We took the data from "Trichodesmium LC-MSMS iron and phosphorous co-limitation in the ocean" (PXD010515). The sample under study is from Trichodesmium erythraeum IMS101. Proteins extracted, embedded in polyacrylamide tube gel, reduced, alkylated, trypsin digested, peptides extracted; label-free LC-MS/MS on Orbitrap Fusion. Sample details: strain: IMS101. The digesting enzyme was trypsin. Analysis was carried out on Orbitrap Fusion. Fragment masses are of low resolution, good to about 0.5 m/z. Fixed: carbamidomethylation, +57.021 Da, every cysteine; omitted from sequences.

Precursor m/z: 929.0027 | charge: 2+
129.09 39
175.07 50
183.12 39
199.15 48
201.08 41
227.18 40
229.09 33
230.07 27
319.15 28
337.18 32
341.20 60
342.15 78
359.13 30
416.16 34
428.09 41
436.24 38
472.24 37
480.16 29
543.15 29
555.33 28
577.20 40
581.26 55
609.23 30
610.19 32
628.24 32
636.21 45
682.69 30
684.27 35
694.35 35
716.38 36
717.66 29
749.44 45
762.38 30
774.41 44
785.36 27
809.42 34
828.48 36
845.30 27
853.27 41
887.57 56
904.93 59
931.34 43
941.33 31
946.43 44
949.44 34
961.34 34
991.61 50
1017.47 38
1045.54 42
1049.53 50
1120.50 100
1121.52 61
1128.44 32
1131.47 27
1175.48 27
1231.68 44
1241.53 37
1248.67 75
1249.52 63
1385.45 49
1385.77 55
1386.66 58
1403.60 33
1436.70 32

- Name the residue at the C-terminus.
  The residue is arginine (R).

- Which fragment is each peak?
  175.07 y1 +R, 319.15 y3 +SG, 636.21 y6 +GFL, 749.44 y7 +L, 1049.53 y10 +TQA, 1120.50 y11 +A, 1248.67 y12 +Q, 1385.77 y13 +H, 359.13 b4, 472.24 b5 +L, 609.23 b6 +H, 341.20 b4-H2O, 1121.52 y11 M+1, 1249.52 y12 M+1, 1386.66 y13 M+1

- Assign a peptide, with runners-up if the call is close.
  1. GTVTLHQATQALGFLSGR (0.99)

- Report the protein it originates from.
  ATPase associated with various cellular activities, AAA_3 (Tery_1862, Q114F6), residues 243 to 260.